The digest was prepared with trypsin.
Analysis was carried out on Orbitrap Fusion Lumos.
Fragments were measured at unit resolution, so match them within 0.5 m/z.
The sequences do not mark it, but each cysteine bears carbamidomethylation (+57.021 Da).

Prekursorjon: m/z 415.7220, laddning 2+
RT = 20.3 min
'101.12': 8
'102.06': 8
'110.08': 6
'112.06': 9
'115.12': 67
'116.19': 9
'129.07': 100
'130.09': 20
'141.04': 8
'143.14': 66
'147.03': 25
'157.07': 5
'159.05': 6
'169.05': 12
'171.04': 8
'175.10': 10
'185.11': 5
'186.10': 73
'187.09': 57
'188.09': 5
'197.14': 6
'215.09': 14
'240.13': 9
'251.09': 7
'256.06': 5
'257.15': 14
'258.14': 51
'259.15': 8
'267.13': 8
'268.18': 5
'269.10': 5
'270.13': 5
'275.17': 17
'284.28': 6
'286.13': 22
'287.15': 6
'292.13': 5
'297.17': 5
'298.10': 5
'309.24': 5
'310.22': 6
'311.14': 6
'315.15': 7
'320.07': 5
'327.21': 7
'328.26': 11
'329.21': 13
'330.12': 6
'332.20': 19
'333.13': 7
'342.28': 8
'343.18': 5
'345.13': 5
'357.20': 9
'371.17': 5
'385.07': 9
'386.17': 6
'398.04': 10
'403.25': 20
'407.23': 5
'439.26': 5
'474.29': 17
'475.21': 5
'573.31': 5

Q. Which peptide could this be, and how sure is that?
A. AADVAAGKQ
Conf.: 95%

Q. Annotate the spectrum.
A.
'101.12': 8 ?
'102.06': 8 ?
'110.08': 6 ?
'112.06': 9 ?
'115.12': 67 a2
'116.19': 9 ?
'129.07': 100 y1-H2O
'130.09': 20 ?
'141.04': 8 ?
'143.14': 66 b2
'147.03': 25 y1
'157.07': 5 ?
'159.05': 6 ?
'169.05': 12 ?
'171.04': 8 ?
'175.10': 10 ?
'185.11': 5 ?
'186.10': 73 ?
'187.09': 57 ?
'188.09': 5 ?
'197.14': 6 ?
'215.09': 14 ?
'240.13': 9 b3-H2O
'251.09': 7 ?
'256.06': 5 ?
'257.15': 14 y2-H2O
'258.14': 51 b3
'259.15': 8 ?
'267.13': 8 ?
'268.18': 5 ?
'269.10': 5 ?
'270.13': 5 ?
'275.17': 17 y2
'284.28': 6 ?
'286.13': 22 ?
'287.15': 6 ?
'292.13': 5 ?
'297.17': 5 ?
'298.10': 5 ?
'309.24': 5 ?
'310.22': 6 ?
'311.14': 6 ?
'315.15': 7 y3-NH3
'320.07': 5 ?
'327.21': 7 ?
'328.26': 11 ?
'329.21': 13 a4
'330.12': 6 ?
'332.20': 19 y3
'333.13': 7 ?
'342.28': 8 ?
'343.18': 5 ?
'345.13': 5 ?
'357.20': 9 b4
'371.17': 5 ?
'385.07': 9 ?
'386.17': 6 ?
'398.04': 10 ?
'403.25': 20 y4
'407.23': 5 ?
'439.26': 5 ?
'474.29': 17 y5
'475.21': 5 y5 13C
'573.31': 5 y6

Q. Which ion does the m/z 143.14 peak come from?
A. m/z 143.14 is labelled b2, which refers to the first 2 residues (AA), charge 1+.

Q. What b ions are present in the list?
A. b2, b3 and b4.

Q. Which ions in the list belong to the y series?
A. y1, y2, y3, y4, y5 and y6.